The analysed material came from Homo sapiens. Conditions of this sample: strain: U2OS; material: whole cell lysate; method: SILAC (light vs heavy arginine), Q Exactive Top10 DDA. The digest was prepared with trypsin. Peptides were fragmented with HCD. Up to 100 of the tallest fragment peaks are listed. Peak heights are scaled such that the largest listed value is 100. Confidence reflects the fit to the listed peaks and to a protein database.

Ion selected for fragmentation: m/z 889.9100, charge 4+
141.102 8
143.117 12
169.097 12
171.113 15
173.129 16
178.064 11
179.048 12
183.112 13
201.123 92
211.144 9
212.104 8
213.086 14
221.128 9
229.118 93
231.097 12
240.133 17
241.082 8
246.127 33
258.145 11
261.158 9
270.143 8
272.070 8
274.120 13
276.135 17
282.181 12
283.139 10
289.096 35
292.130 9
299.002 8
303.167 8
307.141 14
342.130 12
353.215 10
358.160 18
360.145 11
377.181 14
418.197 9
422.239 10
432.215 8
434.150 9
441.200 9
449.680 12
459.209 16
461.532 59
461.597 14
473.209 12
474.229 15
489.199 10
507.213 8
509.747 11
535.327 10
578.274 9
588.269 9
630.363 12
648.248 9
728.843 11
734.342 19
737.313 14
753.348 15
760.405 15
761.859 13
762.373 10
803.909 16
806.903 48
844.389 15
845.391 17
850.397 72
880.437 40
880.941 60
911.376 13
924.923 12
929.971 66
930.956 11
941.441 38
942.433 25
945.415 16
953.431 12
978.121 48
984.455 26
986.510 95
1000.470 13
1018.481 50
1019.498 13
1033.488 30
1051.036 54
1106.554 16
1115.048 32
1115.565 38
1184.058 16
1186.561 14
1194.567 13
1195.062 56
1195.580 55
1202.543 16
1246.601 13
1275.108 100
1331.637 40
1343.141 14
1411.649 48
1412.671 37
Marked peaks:
307.141 y2
945.415 y7
473.209 y7^2
728.843 y12^2
806.903 y13^2
880.437 y14^2
929.971 y15^2
986.510 y16^2
1051.036 y17^2
1115.048 y18^2
1195.062 y19^2
1275.108 y20^2
850.397 y20^3
1331.637 y21^2
1411.649 y22^2
941.441 y22^3
229.118 b2
358.160 b3
459.209 b4
734.342 b6
1106.554 y18-NH3^2
1186.561 y19-NH3^2
441.200 b4-H2O
588.269 b5-H2O
201.123 a2
211.144 internal PI
213.086 internal ET-H2O
231.097 internal ET
246.127 internal C[Carbamidomethyl]I-CO
274.120 internal C[Carbamidomethyl]I
276.135 internal FQ
289.096 internal QC[Carbamidomethyl]
377.181 internal TFQ
434.150 internal C[Carbamidomethyl]IC[Carbamidomethyl]
880.941 y14^2 M+1
Candidates, best first:
#1 VEETFQC[Carbamidomethyl]IC[Carbamidomethyl]C[Carbamidomethyl]QELVFRPITTVC[Carbamidomethyl]QHNVC[Carbamidomethyl]K selected as M+1, probability 0.80
#2 VEETFQ[Deamidated]C[Carbamidomethyl]IC[Carbamidomethyl]C[Carbamidomethyl]QELVFRPITTVC[Carbamidomethyl]QHNVC[Carbamidomethyl]K, probability 0.10
Deamidation and a 13C precursor both add about 1 Da.
From protein: E3 ubiquitin-protein ligase UHRF1 (UHRF1, Q96T88)
Measured neutral mass: 3555.611 Da (M+1 peak)